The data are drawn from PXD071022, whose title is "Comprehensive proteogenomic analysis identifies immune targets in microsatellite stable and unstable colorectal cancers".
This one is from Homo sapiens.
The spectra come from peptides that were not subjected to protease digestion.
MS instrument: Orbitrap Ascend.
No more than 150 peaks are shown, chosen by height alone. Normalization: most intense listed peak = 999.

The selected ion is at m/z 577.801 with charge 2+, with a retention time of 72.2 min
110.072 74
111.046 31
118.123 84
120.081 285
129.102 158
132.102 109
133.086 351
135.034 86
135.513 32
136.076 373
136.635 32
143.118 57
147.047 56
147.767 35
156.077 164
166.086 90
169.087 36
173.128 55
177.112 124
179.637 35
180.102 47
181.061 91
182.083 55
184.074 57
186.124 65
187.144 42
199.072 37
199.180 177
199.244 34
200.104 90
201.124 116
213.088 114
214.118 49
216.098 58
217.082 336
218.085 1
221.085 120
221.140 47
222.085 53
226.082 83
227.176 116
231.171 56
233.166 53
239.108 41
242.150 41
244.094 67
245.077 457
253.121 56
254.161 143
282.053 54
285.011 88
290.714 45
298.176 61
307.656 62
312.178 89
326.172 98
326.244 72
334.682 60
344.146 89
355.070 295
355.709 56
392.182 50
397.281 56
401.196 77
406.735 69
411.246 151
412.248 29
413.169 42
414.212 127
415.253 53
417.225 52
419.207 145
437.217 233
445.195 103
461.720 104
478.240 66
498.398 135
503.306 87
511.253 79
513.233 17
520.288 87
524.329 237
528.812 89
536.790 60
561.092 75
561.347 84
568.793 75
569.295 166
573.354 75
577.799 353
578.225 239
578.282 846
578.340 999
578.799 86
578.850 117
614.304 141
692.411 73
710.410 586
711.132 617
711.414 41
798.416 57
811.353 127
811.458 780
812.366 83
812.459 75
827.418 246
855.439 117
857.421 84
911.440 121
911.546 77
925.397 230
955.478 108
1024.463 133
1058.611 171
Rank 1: DEVTWLVRH, 0.99
Mods: none; Theoretical neutral mass: 1153.5880 Da; Explained intensity: 25%; Bond coverage: 8 of 8; Organism: Homo sapiens; Order taken from the database: none
Fragment ions:
y1 +H 156.077
y2 +R 312.178
y3 +V 411.246
y4 +L 524.329
y5 +W 710.410
y5²⁺ 355.709
y6 +T 811.458
y8²⁺ +EV 520.288
b2 +DE 245.077
b3 +V 344.146
b4 +T 445.195
a2 217.082
prec-H2O²⁺ 568.793
prec²⁺ 577.799
imm H 110.072
a2 M+1 218.085
y3 M+1 412.248
y5 M+1 711.414
y6 M+1 812.459